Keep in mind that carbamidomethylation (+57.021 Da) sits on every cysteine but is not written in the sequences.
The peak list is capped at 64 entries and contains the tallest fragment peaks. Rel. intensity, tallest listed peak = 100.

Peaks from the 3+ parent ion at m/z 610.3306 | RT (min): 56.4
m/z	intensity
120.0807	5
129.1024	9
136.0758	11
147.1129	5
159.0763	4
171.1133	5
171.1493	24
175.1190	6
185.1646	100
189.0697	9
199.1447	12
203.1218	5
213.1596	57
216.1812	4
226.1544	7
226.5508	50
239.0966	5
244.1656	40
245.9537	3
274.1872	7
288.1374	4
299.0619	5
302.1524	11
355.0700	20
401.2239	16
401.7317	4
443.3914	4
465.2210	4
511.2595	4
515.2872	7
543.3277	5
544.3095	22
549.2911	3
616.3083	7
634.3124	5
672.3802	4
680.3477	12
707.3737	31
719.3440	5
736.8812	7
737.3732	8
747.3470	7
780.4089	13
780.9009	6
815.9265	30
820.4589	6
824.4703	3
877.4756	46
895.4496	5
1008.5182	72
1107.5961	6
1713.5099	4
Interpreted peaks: 175.1190 is y1, 274.1872 is y2, 515.2872 is y8²⁺, 616.3083 is y10²⁺, 680.3477 is y12²⁺, 736.8812 is y13²⁺, 780.4089 is y14²⁺, 815.9265 is y15²⁺, 199.1447 is b2, 171.1493 is a2
Proposed peptides:
1. VVASLGASDIDERLEVR: 0.99
Mods: none
Matched intensity: 17%
Bond coverage: 8 of 16
Precursor neutral mass: 1827.970 Da
Stretches of unproven order: G6-A7, S8-D9, I10-E15
Likely co-fragmented peptide: IVMGLYGGSVPK (2+, m/z 610.84): 147.1129 is y1, 213.1596 is b2, 244.1656 is y2, 401.2239 is b4, 544.3095 is y6, 707.3737 is y7, 820.4589 is y8, 877.4756 is y9, 1008.5182 is y10

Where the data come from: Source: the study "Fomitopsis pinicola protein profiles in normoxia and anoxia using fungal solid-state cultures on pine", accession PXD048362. The sample was taken from Fomitopsis pinicola. Digestion of the proteins employed trypsin. Instrument for these spectra: Orbitrap Exploris 480.